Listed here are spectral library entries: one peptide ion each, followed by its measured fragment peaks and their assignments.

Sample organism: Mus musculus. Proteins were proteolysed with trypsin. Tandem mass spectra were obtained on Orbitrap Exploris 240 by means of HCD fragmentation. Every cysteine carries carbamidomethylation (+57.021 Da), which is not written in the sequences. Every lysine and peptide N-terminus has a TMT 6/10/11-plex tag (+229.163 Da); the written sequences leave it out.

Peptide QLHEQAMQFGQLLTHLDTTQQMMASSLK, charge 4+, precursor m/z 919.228
110.071/351(immonium H)  120.081/598(immonium F)  133.043/63  136.076/386
159.092/105  169.133/69  175.119/77  205.097/74(int FG)
211.144/69  212.103/99  216.097/69  217.097/67
226.118/71  230.169/497(intact tag)  248.180/104  262.118/63
343.254/79  376.275/999(y1+)  419.243/72  429.265/148
433.239/152(b5++)  456.338/71  464.177/128  468.757/320(b6++)
473.328/121  489.359/211(y2+)  490.320/73  507.317/76
523.344/458  534.279/92(b7++)  542.790/90  543.323/80
576.393/144(y3+)  582.289/82  598.307/261(b8++)  636.426/327
663.423/320(y4+)  671.842/81(b9++)  701.352/73  734.460/362(y5+)
737.414/74(b4+)  752.406/66  764.386/105(b11++)  796.458/631
804.407/362  808.420/67  853.130/98  859.006/69
865.499/132(y6+)  943.525/314  956.505/67  957.513/70
996.536/71(y7+)  1015.503/90  1016.503/101  1057.572/180
1062.598/74  1110.572/69(b17++)  1114.589/342  1161.101/73(b18++)
1195.614/61(b8+)  1215.636/280  1275.654/88(b20++)  1375.672/63
Estimated confidence: 0.98